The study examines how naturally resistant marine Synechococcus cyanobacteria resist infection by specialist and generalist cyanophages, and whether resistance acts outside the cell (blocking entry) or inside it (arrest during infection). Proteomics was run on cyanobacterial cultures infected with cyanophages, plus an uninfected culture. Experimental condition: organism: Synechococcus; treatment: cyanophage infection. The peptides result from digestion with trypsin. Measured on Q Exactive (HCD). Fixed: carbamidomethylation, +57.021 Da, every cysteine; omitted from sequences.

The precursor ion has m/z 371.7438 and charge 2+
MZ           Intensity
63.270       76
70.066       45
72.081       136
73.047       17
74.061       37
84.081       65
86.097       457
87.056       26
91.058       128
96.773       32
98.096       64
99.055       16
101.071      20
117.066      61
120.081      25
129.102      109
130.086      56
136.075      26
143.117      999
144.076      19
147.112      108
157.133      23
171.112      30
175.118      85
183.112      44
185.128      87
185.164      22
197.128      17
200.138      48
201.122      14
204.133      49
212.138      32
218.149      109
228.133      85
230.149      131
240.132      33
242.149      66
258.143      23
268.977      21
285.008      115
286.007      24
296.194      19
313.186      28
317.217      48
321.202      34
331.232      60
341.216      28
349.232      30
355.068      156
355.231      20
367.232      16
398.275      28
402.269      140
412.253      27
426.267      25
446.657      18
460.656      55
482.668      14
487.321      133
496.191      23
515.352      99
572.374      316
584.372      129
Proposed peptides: {"QLAVAIK": "about even", "QLAVIAK": "less likely"}
Two adjacent residues could be the other way round.
Assigned peaks, assuming the first:
| m/z | ion |
|---|---|
| 86.10 | imm(L/I) |
| 72.08 | imm(V) |
| 129.10 | y1-H2O |
| 147.11 | y1 |
| 242.15 | b2 |
| 84.08 | imm(K-NH3) |
| 331.23 | y3 |
| 130.09 | y1-NH3 |
| 313.19 | b3 |
| 412.25 | b4 |
| 101.07 | a1 |